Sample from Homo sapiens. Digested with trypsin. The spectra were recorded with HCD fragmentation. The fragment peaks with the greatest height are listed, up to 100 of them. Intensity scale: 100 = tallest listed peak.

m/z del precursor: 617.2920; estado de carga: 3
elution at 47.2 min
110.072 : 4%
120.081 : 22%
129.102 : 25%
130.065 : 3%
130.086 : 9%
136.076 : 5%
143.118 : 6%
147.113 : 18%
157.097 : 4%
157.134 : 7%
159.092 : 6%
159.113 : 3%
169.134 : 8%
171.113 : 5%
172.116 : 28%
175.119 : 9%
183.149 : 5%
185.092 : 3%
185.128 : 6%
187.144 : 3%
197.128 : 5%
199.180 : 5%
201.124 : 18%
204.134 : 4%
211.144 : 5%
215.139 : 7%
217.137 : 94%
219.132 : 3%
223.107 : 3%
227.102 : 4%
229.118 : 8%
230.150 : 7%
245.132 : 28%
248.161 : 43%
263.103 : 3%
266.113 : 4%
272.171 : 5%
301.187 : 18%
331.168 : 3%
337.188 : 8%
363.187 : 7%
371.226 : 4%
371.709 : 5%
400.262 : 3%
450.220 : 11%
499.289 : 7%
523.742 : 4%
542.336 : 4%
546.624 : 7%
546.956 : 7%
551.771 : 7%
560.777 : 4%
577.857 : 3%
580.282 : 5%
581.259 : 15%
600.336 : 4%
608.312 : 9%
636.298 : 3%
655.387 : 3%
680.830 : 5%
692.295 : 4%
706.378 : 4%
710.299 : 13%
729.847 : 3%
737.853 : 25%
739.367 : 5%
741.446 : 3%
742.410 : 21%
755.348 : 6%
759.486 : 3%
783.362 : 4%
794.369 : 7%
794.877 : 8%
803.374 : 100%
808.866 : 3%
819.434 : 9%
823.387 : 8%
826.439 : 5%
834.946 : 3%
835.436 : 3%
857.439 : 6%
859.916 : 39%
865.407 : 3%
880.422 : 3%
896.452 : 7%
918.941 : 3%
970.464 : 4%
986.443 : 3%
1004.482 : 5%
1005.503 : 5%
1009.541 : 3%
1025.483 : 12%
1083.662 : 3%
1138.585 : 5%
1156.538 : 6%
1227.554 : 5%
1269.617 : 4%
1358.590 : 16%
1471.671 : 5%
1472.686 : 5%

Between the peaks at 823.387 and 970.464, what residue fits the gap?
Observed difference: 147.077. Matching residue: phenylalanine (F). Residue mass: 147.068.

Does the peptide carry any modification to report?
No modification to report.

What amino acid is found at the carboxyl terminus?
The residue is lysine (K).

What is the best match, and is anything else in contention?
MLMNARYFLEMSDTK
Posterior probability: 99%

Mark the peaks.
imm(F) 120.081
y1-H2O 129.102
y1-NH3 130.086
imm(Y) 136.076
y1 147.113
a2 217.137
y2-H2O 230.150
b2 245.132
y2 248.161
y3 363.187
y4 450.220
y5 581.259
y11^2 680.830
y6-H2O 692.295
y6 710.299
y12^2 737.853
y13-H2O^2 794.369
y13-H2O^2 isotope 794.877
y13^2 803.374
y7 823.387
y14^2 859.916
b7 880.422
y8 970.464
b10 1269.617

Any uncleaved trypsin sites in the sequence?
Missed sites: 1, after R6.

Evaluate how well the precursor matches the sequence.
The calculated m/z is 617.2930, so the error is -1.7 ppm.

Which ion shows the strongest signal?
The ion at m/z 803.374 is y13^2, corresponding to the last 13 residues (MNARYFLEMSDTK), charge 2+.